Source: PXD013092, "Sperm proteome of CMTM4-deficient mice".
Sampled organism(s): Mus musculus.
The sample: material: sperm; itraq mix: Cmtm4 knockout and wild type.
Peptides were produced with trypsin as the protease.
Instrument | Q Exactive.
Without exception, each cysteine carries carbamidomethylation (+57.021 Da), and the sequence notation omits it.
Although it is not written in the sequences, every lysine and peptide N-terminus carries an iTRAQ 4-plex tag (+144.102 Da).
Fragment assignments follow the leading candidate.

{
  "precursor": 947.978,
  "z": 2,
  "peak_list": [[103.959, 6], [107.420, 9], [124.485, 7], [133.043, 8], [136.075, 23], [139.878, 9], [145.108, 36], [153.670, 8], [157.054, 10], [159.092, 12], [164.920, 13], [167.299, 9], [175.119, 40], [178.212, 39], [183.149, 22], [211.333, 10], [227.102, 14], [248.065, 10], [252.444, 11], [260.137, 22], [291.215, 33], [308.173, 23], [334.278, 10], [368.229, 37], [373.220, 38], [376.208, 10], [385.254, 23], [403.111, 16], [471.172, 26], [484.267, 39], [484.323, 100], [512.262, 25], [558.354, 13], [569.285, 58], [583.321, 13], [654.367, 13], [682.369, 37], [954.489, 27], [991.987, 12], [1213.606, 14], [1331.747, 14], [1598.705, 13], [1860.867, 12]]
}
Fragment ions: 175.119: y1; 385.254: y3; 484.323: y4; 954.489: y8; 308.173: b1; 512.262: b3; 569.285: b4; 682.369: b5; 368.229: y3-17; 484.267: a3; 227.102: int(PE); 471.172: int(PEED); 136.075: Imm-Y; 145.108: whole tag
Putative IDs:
1. YGFGLMQPEEDVPIR	99%
Molecular formula: C83[13C]3H131N20[15N]O25S | Monoisotopic mass: 1893.9417 Da | Matched intensity: 55% | Source protein: Prostacyclin synthase (Ptgis, O35074) | Order not shown by the fragments: G2-F3, M6-Q7, P8-D11, P13-I14